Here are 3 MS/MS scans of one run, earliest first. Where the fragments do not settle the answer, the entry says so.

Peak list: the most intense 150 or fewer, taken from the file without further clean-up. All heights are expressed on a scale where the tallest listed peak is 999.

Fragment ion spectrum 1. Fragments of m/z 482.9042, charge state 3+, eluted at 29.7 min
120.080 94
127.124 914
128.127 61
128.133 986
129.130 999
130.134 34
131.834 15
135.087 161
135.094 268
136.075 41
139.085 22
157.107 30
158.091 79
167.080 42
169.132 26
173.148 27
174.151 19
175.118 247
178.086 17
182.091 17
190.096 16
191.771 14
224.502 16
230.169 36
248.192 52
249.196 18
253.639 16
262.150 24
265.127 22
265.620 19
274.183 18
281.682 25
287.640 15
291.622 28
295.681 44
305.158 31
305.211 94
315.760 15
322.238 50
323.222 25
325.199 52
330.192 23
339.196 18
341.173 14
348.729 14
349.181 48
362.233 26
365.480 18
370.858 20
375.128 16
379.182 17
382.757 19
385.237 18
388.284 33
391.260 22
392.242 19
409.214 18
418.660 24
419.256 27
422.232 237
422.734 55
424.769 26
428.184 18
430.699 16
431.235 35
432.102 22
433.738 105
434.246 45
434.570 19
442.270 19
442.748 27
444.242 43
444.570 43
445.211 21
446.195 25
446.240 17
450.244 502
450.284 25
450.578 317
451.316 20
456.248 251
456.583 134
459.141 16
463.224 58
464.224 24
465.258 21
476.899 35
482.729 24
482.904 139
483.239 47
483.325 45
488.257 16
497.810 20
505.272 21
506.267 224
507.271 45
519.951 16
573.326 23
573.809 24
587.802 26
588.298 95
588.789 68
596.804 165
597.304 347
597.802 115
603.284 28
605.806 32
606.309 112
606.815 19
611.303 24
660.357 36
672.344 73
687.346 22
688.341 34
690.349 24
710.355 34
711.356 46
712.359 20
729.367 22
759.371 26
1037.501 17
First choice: (+304.21)-ERSPS(+79.97)PSFR
Reliability: uncertain, 50%
Other candidates: anything else (uncertain, 50%)
Measured neutral mass: 1445.691 Da
Annotation:
  120.080 Imm-F
  127.124 reporter
  128.127 reporter
  128.133 reporter
  129.130 reporter
  130.134 reporter
  157.107 y1-H2O
  158.091 y1-NH3
  175.118 y1
  253.639 y4++
  295.681 b2++
  305.158 y2-NH3
  305.211 tag ion
  330.192 b3-H2O++
  339.196 b3++
  409.214 y3
  422.232 b5-H3PO4++
  422.734 b5-H3PO4++ isotope
  450.244 p-H3PO4+++
  450.578 p-H3PO4+++ isotope
  476.899 p-H2O+++
  482.904 p+++
  483.239 p+++ isotope
  488.257 y4-H2O
  506.267 y4
  507.271 y4 isotope
  573.326 b2-NH3
  587.802 b8-H3PO4++
  660.357 b3-NH3
  672.344 y6-H3PO4
  759.371 y7-H3PO4

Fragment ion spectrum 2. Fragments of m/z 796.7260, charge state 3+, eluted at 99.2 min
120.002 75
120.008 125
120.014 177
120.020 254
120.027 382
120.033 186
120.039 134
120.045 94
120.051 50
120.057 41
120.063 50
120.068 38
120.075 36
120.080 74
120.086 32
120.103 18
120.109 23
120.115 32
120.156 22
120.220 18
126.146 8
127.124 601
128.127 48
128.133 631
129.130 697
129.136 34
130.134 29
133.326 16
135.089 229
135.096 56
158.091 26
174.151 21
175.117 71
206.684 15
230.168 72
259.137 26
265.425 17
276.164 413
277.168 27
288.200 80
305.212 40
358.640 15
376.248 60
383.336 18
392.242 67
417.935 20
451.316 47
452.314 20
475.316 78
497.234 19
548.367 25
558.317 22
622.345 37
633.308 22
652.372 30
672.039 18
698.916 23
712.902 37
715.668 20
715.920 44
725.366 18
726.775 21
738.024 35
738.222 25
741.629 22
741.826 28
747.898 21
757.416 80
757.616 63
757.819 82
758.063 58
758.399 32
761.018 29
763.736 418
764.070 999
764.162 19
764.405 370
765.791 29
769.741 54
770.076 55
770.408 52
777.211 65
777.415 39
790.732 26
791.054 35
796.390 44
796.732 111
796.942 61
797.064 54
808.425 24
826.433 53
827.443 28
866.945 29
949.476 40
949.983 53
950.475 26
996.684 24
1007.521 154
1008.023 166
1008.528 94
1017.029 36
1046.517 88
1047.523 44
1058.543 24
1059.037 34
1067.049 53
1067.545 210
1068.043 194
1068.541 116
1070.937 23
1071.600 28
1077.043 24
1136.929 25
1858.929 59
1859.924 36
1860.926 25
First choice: no confident match
Measured neutral mass: 2387.156 Da

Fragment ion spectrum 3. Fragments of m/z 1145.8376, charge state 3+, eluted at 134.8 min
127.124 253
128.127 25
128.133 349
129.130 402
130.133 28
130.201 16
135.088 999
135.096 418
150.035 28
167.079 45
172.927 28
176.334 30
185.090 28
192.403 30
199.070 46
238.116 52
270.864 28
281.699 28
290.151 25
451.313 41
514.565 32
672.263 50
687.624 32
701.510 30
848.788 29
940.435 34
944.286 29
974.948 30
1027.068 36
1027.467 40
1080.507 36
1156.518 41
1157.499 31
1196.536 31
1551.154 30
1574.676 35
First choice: no peptide assigned
Measured neutral mass: 3434.491 Da

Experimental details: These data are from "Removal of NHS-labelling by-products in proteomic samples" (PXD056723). Species listed for the study: Homo sapiens and Bos taurus. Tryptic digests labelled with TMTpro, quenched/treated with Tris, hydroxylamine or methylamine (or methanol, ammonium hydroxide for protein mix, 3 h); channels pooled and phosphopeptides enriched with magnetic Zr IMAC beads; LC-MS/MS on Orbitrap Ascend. Sample details: strain: Expi293; material: cell line tryptic peptides; treatment: pooled quench conditions; extract: phosphopeptide enriched (Zr IMAC); pooled channels: Tris, hydroxylamine, methylamine quench. The protein sample was treated with trypsin for digestion. Spectra were recorded on Orbitrap Ascend using HCD fragmentation.